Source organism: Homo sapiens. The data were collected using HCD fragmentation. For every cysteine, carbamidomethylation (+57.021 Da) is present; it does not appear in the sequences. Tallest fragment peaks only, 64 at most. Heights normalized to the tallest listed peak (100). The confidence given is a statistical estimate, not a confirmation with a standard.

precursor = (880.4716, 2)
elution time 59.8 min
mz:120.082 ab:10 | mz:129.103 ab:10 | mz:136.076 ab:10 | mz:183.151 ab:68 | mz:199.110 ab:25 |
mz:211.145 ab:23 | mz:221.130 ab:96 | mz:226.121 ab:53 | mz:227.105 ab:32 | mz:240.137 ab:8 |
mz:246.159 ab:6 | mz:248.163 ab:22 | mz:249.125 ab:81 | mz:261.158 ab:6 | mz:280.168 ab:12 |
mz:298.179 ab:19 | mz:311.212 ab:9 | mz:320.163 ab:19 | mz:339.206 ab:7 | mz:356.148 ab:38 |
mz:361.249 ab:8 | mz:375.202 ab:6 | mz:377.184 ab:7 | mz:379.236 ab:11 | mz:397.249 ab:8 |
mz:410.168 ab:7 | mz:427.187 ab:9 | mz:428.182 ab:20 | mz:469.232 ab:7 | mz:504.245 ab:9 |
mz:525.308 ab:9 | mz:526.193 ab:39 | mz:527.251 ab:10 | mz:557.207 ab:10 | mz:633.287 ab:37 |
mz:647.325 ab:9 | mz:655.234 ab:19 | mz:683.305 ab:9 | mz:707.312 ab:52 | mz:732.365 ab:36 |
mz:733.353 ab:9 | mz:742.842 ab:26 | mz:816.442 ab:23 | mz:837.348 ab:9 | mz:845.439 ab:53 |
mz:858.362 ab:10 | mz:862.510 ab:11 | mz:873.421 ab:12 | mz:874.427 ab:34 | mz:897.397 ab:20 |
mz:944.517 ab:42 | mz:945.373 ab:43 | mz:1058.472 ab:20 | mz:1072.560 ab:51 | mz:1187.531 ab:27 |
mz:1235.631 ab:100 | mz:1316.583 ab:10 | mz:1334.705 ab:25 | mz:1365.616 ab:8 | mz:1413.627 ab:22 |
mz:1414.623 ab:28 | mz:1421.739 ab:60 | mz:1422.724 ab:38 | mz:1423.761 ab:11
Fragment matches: 246.159 is y2, 375.202 is y3, 504.245 is y4, 633.287 is y5, 732.365 is y6, 845.439 is y7, 944.517 is y8, 1072.560 is y9, 1235.631 is y10, 1334.705 is y11, 1421.739 is y12, 816.442 is y14^2+, 226.121 is b3, 339.206 is b4, 525.308 is b6, 311.212 is a4, 280.168 is int. PIS-H2O, 298.179 is int. PIS, 397.249 is int. PISV, 136.076 is immonium Y
Likeliest peptide: GAPISVYQVIVEEERA (99%)
Modifications: none; Mass error: +7.6 ppm; Share of listed intensity explained: 37%; Backbone bonds with an ion: 13 of 15; Source protein: Receptor-type tyrosine-protein phosphatase U (PTPRU, Q92729); Measured neutral mass: 1758.929 Da